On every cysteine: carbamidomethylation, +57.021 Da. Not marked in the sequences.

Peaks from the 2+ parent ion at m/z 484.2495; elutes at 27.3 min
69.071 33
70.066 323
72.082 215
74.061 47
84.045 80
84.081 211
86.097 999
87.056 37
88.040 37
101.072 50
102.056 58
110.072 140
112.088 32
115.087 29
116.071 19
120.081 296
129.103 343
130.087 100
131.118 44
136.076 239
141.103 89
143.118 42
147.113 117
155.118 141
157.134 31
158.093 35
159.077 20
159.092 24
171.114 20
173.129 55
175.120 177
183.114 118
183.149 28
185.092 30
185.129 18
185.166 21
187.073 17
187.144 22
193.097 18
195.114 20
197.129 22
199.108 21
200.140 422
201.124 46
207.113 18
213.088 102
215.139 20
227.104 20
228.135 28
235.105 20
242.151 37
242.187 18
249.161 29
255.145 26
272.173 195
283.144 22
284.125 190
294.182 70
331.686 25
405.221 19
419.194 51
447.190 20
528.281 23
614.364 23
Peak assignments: 147.11 = y1, 294.18 = y2, 528.28 = y4, 228.14 = b2, 129.10 = y1-H2O, 130.09 = y1-NH3, 87.06 = a1, 200.14 = a2, 159.08 = int(DA-CO), 185.09 = int(PD-CO), 187.07 = int(DA), 213.09 = int(PD), 284.13 = int(PDA), 447.19 = int(PDAY), 70.07 = imm. P, 84.08 = imm. K-NH3, 86.10 = imm. L/I, 88.04 = imm. D, 120.08 = imm. F, 136.08 = imm. Y
Best match: NIPDAYFK, 0.95
Mods: none
Molecular formula: C46H66N10O13
Monoisotopic mass: 966.4811 Da
Error: +3.5 ppm
Share of listed intensity explained: 62%
Bond coverage: 4 of 7
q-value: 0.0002
Source protein: Lumican (LUM, A0A286XVU9)
Protein positions: 221-228
Observed mass: 966.484 Da
Residues whose order the peaks leave open: N1-I2, P3-D4, A5-Y6

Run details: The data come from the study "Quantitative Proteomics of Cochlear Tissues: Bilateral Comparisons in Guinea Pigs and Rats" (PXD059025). Species in the dataset: Rattus norvegicus and Cavia porcellus. Whole cochlear tissue from healthy guinea pigs and rats was profiled by label-free proteomics to build a cochlear proteome for each species and to compare protein expression between left and right ears. Proteins were separated by SDS-PAGE and gel slices analysed separately; only a subset of gel-slice runs from one animal per species is present here. The proteins underwent trypsin digestion. The mass spectrometer used was Q Exactive, with HCD as the fragmentation method.